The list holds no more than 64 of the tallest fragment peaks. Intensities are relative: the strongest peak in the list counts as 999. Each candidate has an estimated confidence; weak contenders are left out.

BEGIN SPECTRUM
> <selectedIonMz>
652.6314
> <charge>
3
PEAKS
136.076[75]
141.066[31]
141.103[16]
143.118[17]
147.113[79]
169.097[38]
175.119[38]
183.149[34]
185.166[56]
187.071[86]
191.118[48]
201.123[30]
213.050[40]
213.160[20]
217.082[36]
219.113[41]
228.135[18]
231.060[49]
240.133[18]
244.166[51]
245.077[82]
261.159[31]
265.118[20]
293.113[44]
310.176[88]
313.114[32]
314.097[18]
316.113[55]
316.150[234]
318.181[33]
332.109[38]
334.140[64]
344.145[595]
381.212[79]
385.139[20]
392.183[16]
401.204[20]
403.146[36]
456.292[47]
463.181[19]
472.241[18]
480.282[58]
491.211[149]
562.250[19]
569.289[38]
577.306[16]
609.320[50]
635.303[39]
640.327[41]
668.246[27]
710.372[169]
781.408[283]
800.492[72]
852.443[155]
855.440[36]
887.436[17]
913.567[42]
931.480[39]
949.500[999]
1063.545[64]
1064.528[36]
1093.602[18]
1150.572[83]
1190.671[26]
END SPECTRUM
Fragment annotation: 949.50 (y9) | 344.15 (b3) | 781.41 (y7) | 316.15 (a3) | 710.37 (y6) | 852.44 (y8) | 491.21 (b4) | 310.18 (y2) | 187.07 (internal AD) | 1150.57 (y11) | 245.08 (internal DE) | 147.11 (y1) | 381.21 (y3) | 136.08 (imm. Y) | 334.14 (internal FAD) | 1063.55 (y10) | 480.28 (y4) | 316.11 (internal ADE) | 609.32 (y5) | 231.06 (b2) | 191.12 (internal FA-28) | 219.11 (internal FA) | 213.05 (b2-18) | 931.48 (y9-18) | 332.11 (internal DES) | 169.10 (internal PA) | 569.29 (internal PAATEV) | 403.15 (internal ADES) | 217.08 (internal ES) | 261.16 (internal LF) | 401.20 (internal ATEV) | 463.18 (internal FADE) | 562.25 (b5) | 240.13 (internal PAA) | 314.10 (internal DES-18) | 141.10 (internal PA-28)
Match: [+27.9949]-SDLFADESNPAATEVAYK
ID confidence: 0.85
Mods: formylation on the N-terminus
Monoisotopic mass: 1954.8796 Da
Error: -3.7 ppm
Explained intensity: 82%

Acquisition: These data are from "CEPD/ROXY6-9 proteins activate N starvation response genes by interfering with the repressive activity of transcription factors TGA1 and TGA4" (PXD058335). The origin of the sample is Arabidopsis thaliana. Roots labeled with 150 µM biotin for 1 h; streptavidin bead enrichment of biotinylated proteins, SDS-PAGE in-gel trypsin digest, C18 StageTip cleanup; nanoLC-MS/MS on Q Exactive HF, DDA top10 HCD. Enzyme: trypsin. The instrument in this experiment was Q Exactive HF. The peak lists were processed by MaxQuant, which moves fragments of known charge to their 1+ m/z.